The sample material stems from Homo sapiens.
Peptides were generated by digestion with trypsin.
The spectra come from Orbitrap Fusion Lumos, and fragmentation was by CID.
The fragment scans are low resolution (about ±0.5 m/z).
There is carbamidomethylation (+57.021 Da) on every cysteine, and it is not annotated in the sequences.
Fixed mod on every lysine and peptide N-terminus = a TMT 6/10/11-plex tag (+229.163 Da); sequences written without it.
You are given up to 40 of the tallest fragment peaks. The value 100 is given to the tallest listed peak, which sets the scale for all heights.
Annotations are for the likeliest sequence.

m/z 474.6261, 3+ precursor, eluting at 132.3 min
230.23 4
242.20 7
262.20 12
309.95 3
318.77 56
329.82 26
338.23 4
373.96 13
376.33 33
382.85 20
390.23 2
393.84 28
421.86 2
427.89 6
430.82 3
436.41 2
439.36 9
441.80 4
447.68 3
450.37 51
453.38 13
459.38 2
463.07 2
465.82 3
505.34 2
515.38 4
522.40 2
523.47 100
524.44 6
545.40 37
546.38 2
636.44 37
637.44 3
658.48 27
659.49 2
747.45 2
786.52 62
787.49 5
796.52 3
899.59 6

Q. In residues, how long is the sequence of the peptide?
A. Number of residues: 8.

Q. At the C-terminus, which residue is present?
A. K, lysine.

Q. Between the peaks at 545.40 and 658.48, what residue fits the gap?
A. The observed gap, 113.08, agrees with the residue mass of leucine or isoleucine (L/I), 113.08.

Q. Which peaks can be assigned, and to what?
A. 262.20 = y2 2+ | 318.77 = y3 2+ | 329.82 = b4 2+ | 373.96 = y4-H2O 2+ | 376.33 = y1 | 382.85 = y4 2+ | 393.84 = b5 2+ | 439.36 = y5 2+ | 450.37 = b6 2+ | 505.34 = y2-H2O | 523.47 = y2 | 524.44 = y2 M+1 | 545.40 = b3 | 546.38 = b3 M+1 | 636.44 = y3 | 637.44 = y3 M+1 | 658.48 = b4 | 659.49 = b4 M+1 | 747.45 = y4-NH3 | 786.52 = b5 | 787.49 = b5 M+1 | 899.59 = b6

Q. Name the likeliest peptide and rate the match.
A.
  MAILQIM[Oxidation]K: near certain, 99%

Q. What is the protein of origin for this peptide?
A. Transcription intermediary factor 1-beta (TRIM28, Q13263), residues 297 to 304.